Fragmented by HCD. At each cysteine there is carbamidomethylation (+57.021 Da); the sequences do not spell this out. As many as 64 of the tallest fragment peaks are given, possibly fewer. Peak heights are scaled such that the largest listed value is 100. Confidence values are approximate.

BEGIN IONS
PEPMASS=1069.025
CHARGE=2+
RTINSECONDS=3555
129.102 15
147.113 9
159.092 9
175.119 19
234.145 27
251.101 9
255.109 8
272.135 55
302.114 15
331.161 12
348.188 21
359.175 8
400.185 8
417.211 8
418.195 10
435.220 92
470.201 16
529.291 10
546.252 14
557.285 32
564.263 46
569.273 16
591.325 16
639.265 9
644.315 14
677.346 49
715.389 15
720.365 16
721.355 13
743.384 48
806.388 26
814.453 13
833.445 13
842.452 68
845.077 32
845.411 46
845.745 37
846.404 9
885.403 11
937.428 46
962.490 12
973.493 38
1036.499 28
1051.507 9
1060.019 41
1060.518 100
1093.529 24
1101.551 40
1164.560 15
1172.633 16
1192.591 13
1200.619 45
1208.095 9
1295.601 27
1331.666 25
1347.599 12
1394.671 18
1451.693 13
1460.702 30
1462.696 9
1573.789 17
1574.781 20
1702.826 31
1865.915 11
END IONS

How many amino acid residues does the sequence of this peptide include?
18 residues in total.

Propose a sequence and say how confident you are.
1) RDWVSVVMQVMELESNSK (very strong)

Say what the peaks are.
1060.518 = p-NH3(2+) | 435.220 = y4 | 842.452 = b7 | 272.135 = b2 | 677.346 = y6 | 743.384 = b6 | 937.428 = y8 | 564.263 = y5 | 1200.619 = b10 | 1060.019 = p-H2O(2+) | 1101.551 = b9 | 973.493 = b8 | 557.285 = b4 | 1702.826 = b14 | 1460.702 = b12 | 1036.499 = y9 | 234.145 = y2 | 1295.601 = y11 | 806.388 = y7 | 1331.666 = b11 | 348.188 = y3 | 1574.781 = b13 iso1 | 1394.671 = y12 | 1573.789 = b13 | 1172.633 = a10 | 129.102 = y1-H2O | 1164.560 = y10 | 302.114 = int(DW) | 715.389 = a6 | 644.315 = b5 | 546.252 = y5-H2O | 814.453 = a7 | 331.161 = y3-NH3 | 1865.915 = y16 | 418.195 = y4-NH3 | 529.291 = a4 | 147.113 = y1 | 159.092 = immonium W | 359.175 = int(VMQ) | 417.211 = y4-H2O | 255.109 = b2-NH3

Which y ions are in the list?
y1, y2, y3, y4, y5, y6, y7, y8, y9, y10, y11, y12 and y16.

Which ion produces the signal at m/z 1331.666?
Identity of m/z 1331.666: b11 - the first 11 residues (RDWVSVVMQVM), charge 1+.